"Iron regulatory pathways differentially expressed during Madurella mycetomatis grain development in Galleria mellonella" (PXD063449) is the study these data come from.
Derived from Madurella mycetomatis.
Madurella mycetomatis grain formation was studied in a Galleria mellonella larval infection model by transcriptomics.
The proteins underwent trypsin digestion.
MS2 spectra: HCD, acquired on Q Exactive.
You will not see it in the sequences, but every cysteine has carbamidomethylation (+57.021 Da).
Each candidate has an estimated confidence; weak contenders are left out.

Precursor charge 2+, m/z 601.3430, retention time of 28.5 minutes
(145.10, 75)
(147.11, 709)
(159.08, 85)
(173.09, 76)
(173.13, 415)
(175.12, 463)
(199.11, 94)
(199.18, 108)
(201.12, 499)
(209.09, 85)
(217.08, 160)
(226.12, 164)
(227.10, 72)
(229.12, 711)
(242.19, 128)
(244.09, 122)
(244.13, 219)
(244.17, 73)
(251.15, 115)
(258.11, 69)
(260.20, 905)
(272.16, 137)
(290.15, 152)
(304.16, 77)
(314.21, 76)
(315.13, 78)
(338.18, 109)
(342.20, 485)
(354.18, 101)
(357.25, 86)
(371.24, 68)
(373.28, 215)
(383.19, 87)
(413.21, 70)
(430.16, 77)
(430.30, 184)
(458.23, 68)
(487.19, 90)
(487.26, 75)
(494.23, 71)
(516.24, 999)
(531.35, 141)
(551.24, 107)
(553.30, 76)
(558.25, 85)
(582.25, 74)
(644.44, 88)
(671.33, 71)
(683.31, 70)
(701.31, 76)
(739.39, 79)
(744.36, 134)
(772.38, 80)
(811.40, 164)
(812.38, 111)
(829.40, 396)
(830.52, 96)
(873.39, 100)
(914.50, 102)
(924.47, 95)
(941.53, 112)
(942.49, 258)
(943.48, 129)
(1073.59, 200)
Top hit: NVSAEVATGLLK [good, 90%]
Mods: none | Explained intensity: 33% | Protein's organism: Madurella mycetomatis | Residues the ladder does not order: N1-A7
Peak annotations:
147.11	y1
242.19	y2-H2O
260.20	y2
272.16	int VAT
354.18	b4-H2O
373.28	y3
430.30	y4
531.35	y5
671.33	b7
772.38	b8
811.40	b9-H2O
812.38	b9-NH3
829.40	b9
914.50	a10
924.47	b10-H2O
942.49	b10